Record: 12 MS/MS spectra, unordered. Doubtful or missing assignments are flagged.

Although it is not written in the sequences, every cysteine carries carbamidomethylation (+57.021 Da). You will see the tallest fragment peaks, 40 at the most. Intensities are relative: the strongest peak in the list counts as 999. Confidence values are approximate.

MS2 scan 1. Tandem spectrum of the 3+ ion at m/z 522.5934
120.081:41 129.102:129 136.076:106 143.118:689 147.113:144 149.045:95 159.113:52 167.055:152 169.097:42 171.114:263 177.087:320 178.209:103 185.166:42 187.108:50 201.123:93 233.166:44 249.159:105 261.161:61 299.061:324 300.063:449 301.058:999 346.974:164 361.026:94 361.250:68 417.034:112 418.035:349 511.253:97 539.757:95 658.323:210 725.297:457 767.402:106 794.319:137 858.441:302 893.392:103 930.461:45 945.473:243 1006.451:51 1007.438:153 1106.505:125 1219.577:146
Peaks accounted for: none made
Likeliest peptide: no peptide assigned

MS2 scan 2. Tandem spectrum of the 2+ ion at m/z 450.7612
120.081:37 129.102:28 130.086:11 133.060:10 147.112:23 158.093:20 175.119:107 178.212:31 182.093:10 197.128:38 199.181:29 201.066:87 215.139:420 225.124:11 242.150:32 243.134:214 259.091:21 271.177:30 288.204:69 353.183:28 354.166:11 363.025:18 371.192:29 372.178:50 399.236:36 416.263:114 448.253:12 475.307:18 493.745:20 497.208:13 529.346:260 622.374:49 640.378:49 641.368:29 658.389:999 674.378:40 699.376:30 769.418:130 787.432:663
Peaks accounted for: 175.119 y1, 288.204 y2, 416.263 y3, 529.346 y4, 658.389 y5, 787.432 y6, 243.134 b2, 372.178 b3, 158.093 y1-NH3, 271.177 y2-NH3, 399.236 y3-NH3, 640.378 y5-H2O, 641.368 y5-NH3, 769.418 y6-H2O, 225.124 b2-H2O, 354.166 b3-H2O, 215.139 a2, 242.150 LQ internal, 259.091 EE internal, 353.183 ELQ-H2O internal, 371.192 ELQ internal
Likeliest peptide: LEELQLR - probable
Modifications: none
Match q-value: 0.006
Order not shown by the fragments: none

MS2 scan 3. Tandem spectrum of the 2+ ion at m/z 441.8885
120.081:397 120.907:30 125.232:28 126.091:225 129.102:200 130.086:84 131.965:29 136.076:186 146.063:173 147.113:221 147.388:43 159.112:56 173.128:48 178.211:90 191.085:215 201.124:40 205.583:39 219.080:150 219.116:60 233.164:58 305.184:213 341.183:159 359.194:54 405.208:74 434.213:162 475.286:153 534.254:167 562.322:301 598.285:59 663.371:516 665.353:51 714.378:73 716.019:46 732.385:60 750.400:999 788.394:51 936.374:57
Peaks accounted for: none made
Likeliest peptide: no peptide assigned

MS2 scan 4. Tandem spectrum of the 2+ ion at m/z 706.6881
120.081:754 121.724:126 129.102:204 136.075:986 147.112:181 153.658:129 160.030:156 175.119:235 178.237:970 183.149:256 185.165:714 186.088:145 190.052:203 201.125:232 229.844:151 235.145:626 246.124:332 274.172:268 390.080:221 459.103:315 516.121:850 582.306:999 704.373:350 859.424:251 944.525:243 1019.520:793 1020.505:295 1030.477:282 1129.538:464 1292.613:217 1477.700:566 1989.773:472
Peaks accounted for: none made
Likeliest peptide: none found

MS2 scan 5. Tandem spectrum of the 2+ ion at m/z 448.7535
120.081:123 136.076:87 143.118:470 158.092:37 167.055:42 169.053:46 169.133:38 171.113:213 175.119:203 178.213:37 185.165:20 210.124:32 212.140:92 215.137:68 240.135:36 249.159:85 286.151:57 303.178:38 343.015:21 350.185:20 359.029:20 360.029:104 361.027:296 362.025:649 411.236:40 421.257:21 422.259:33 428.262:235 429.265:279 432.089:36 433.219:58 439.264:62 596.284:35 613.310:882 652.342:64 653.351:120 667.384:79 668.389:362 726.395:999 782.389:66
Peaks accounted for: 175.119 y1, 303.178 y2, 613.310 y4, 726.395 y5, 171.113 b2, 158.092 y1-NH3, 286.151 y2-NH3, 433.219 y3-NH3, 596.284 y4-NH3, 143.118 a2, 120.081 immonium F, 136.076 immonium Y
Likeliest peptide: AVIYFQR - likely

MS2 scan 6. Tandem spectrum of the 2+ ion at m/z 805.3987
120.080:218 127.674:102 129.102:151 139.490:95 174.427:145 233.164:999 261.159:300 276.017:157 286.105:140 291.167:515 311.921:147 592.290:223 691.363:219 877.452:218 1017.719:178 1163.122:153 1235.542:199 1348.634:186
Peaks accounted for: none made
Likeliest peptide: not identified

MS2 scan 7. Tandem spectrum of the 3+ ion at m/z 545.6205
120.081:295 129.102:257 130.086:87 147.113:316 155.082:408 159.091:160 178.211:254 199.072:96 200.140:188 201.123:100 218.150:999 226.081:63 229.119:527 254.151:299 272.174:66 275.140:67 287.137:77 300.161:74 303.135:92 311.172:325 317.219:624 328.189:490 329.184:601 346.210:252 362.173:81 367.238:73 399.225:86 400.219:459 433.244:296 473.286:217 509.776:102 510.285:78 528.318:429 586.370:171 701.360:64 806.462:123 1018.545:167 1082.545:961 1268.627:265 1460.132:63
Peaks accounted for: none made
Likeliest peptide: unknown

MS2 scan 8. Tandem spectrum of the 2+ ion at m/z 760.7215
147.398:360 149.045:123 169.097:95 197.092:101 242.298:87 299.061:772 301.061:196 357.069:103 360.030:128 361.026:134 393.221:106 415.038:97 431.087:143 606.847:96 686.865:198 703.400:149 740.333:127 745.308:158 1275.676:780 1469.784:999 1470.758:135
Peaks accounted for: none made
Likeliest peptide: unassigned

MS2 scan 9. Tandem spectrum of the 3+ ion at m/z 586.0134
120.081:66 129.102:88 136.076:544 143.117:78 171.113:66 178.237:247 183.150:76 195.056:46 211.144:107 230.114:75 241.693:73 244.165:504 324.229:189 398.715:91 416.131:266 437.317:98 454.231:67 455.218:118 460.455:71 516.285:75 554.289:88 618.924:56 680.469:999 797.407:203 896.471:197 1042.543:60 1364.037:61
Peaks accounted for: none made
Likeliest peptide: unknown

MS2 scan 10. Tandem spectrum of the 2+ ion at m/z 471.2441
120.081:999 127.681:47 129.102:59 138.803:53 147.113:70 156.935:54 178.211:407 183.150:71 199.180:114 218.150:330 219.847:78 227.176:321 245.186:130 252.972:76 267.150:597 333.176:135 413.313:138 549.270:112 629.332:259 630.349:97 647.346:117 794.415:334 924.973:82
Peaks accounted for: none made
Likeliest peptide: unassigned

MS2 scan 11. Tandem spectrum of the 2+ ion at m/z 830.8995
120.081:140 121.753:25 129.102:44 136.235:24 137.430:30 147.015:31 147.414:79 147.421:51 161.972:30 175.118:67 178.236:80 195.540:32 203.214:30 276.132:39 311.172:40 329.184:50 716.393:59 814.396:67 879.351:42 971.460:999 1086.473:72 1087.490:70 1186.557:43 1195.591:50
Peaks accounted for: none made
Likeliest peptide: unidentified

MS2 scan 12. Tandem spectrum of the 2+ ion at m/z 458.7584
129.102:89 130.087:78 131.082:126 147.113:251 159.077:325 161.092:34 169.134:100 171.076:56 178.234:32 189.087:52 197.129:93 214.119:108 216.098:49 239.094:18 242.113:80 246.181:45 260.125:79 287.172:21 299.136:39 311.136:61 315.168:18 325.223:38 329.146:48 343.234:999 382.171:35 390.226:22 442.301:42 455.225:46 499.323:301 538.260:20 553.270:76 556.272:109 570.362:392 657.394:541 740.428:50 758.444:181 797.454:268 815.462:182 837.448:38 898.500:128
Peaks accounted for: 147.113 y1, 246.181 y2, 343.234 y3, 442.301 y4, 499.323 y5, 570.362 y6, 657.394 y7, 758.444 y8, 815.462 y9, 159.077 b2, 260.125 b3, 129.102 y1-H2O, 130.087 y1-NH3, 325.223 y3-H2O, 740.428 y8-H2O, 797.454 y9-H2O, 242.113 b3-H2O, 329.146 b4-H2O, 556.272 b7-H2O, 131.082 a2, 161.092 TS-CO internal, 169.134 VP-CO internal, 171.076 TS-H2O internal, 189.087 TS internal, 197.129 VP internal, 216.098 SAG internal, 315.168 SAGV internal
Likeliest peptide: TGTSAGVPVK - probable
Modifications: none
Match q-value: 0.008
Protein match: Host cell factor 1 (LOC113499867, A0A7E5W6G8)
Order not shown by the fragments: none

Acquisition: Species in the dataset: Spodoptera frugiperda and Trichoplusia ni. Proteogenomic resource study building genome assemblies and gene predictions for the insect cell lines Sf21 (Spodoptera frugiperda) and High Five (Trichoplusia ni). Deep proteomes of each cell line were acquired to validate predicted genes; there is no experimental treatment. The digesting enzyme was trypsin. Fragment peaks have been charge-reduced to 1+ wherever their charge could be determined.